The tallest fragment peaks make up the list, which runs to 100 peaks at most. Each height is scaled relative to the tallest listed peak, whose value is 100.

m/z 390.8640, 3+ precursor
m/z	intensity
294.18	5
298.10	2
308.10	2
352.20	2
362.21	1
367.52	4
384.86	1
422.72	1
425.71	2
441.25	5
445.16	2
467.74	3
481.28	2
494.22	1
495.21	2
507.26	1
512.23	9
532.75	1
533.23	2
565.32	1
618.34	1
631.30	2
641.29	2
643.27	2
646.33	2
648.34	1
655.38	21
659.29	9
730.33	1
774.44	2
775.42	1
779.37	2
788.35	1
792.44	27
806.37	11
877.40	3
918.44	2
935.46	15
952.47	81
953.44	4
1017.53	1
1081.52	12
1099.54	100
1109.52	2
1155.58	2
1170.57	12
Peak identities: 294.18 y2, 298.10 internal C[Carbamidomethyl]H, 384.86 p-H2O 3+, 441.25 y3, 445.16 internal FC[Carbamidomethyl]H, 512.23 internal C[Carbamidomethyl]HK[hydroxyisobutyryl], 646.33 internal HK[hydroxyisobutyryl]FF, 655.38 y4, 659.29 internal FC[Carbamidomethyl]HK[hydroxyisobutyryl], 730.33 b5, 792.44 y5, 877.40 b6, 952.47 y6, 1099.54 y7, 1170.57 p
Candidates, best first:
1. AFC[Carbamidomethyl]HK[hydroxyisobutyryl]FFK (highly likely, 90%)
Modifications: carbamidomethylation on C3 and hydroxyisobutyrylation on K5; Precursor error: +0.8 ppm; Intensity explained: 76%; Neutral mass: 1169.570 Da; Order taken from the database: F7-K8

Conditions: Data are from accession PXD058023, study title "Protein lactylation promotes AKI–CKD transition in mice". Origin (species): Mus musculus. Experimental condition: material: kidney. Proteins were proteolysed with trypsin. Acquired on timsTOF Pro. These are deconvoluted peaks, so an ion of higher charge, the precursor included, can appear at its 1+ m/z.